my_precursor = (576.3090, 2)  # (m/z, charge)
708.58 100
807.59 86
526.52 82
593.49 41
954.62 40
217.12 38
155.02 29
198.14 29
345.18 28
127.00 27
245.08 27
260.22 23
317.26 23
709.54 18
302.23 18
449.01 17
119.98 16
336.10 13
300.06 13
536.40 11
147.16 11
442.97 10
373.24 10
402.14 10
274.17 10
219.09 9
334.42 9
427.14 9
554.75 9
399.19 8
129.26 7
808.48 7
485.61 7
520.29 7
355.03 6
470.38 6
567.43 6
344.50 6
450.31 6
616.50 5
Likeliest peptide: (carb)-GPFVDGYLLK
Estimated confidence: likely
Matched peaks:
708.58 100 [y6]
807.59 86 [y7]
526.52 82 [y9(2+)]
593.49 41 [y5]
954.62 40 [y8]
217.12 38 [unknown]
155.02 29 [unknown]
198.14 29 [b2]
345.18 28 [b3]
127.00 27 [unknown]
245.08 27 [unknown]
260.22 23 [y2]
317.26 23 [a3]
709.54 18 [y6 isotope]
302.23 18 [unknown]
449.01 17 [unknown]
119.98 16 [F immonium]
336.10 13 [unknown]
300.06 13 [unknown]
536.40 11 [y4]
147.16 11 [y1]
442.97 10 [unknown]
373.24 10 [y3]
402.14 10 [unknown]
274.17 10 [unknown]
219.09 9 [unknown]
334.42 9 [unknown]
427.14 9 [unknown]
554.75 9 [unknown]
399.19 8 [unknown]
129.26 7 [y1-18]
808.48 7 [y7 isotope]
485.61 7 [unknown]
520.29 7 [unknown]
355.03 6 [y6(2+)]
470.38 6 [unknown]
567.43 6 [p-18(2+)]
344.50 6 [unknown]
450.31 6 [unknown]
616.50 5 [b6]

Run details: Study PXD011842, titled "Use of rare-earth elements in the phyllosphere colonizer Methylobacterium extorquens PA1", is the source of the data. The sample derives from Methylorubrum extorquens PA1. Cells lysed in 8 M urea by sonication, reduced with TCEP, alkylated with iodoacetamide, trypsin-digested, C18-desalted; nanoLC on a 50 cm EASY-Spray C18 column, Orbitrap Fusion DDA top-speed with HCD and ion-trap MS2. Enzyme used for proteolysis: trypsin. Acquired on Orbitrap Fusion with HCD. Expect fragment mass errors of up to 0.5 m/z.